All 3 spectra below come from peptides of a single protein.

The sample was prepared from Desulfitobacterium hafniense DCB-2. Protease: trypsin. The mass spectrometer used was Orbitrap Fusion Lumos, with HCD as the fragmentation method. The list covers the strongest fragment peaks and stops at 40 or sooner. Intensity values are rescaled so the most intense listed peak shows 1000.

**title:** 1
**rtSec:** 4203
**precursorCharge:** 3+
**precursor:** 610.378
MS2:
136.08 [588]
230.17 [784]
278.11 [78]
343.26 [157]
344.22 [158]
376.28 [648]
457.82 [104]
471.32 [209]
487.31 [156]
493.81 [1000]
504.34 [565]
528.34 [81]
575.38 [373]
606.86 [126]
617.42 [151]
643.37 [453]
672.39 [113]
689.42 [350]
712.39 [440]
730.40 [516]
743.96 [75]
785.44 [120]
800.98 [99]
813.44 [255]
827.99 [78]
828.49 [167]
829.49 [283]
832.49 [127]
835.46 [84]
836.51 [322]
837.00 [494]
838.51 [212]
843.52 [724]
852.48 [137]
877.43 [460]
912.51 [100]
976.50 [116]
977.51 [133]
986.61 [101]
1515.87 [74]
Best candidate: (tmt)-NLGK(tmt)DPEIQK(tmt)
Probability correct: 99%
Close rivals: nothing close
Fragment matches: whole tag at 230.17, b1 at 344.22, y1 at 376.28, y2-NH3 at 487.31, b5++ at 493.81, y2 at 504.34, b7++ at 606.86, y3 at 617.42, y5 at 843.52, b5 at 986.61
Probable co-eluting peptide: (tmt)-LQGDSM(ox)VYNAQK(tmt)/3 at m/z 610.00, with b2 at 471.32, b3 at 528.34, y3 at 575.38, b4 at 643.37, y4 at 689.42, b5 at 730.40, y5 at 852.48, b6 at 877.43, b7 at 976.50

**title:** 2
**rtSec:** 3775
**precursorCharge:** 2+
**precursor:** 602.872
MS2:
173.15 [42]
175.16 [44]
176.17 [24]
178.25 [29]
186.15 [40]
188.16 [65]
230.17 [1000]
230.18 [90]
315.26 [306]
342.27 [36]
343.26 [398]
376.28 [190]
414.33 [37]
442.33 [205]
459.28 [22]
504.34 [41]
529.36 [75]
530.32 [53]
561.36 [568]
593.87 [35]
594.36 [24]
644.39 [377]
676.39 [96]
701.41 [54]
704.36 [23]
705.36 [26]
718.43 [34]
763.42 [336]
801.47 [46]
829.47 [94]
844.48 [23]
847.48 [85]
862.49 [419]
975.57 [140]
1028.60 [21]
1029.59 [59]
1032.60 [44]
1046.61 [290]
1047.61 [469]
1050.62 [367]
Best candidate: (tmt)-IVSDGQK(tmt)
Probability correct: 99%
Close rivals: nothing close
Fragment matches: whole tag at 230.17, a1 at 315.26, b1 at 343.26, y1 at 376.28, a2 at 414.33, b2 at 442.33, y2 at 504.34, b3 at 529.36, y3 at 561.36, p-H2O++ at 593.87, p-NH3++ at 594.36, b4 at 644.39, y4 at 676.39, b5 at 701.41, y5 at 763.42, a6 at 801.47, b6 at 829.47, y6-H2O at 844.48, y6 at 862.49

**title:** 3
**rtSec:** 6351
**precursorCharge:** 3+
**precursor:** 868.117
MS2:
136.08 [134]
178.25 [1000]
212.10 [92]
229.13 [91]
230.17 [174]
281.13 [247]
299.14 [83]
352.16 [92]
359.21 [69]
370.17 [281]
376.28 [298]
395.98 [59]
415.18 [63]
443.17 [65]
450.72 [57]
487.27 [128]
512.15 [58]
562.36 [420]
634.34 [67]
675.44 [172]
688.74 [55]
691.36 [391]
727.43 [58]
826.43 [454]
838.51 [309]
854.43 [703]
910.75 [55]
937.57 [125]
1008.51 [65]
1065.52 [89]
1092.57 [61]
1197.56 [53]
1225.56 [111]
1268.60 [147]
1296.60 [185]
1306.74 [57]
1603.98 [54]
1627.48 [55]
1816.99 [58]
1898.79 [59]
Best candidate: (tmt)-EQFGYPGGC(cam)APSNAVYLWK(tmt)
Probability correct: 99%
Close rivals: nothing close
Fragment matches: immonium Y at 136.08, int. PGG at 212.10, whole tag at 230.17, int. PSN-H2O at 281.13, int. PSN at 299.14, b1 at 359.21, int. APSN at 370.17, y1 at 376.28, int. PGGC(cam)A at 443.17, b2 at 487.27, y2 at 562.36, b3 at 634.34, y3 at 675.44, b4 at 691.36, y13++ at 826.43, y4 at 838.51, b5 at 854.43, y5 at 937.57, b7 at 1008.51, b8 at 1065.52, a9 at 1197.56, b9 at 1225.56, a10 at 1268.60, b10 at 1296.60, y9 at 1306.74

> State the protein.
[methyl-Co(III) glycine betaine-specific corrinoid protein]--tetrahydrofolate methyltransferase (mtgA, Q24SP6).

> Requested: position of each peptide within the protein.
IVSDGQK (40-46), NLGKDPEIQK (115-124), EQFGYPGGCAPSNAVYLWK (215-233).

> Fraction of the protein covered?
12% of the sequence (36 out of 306 residues).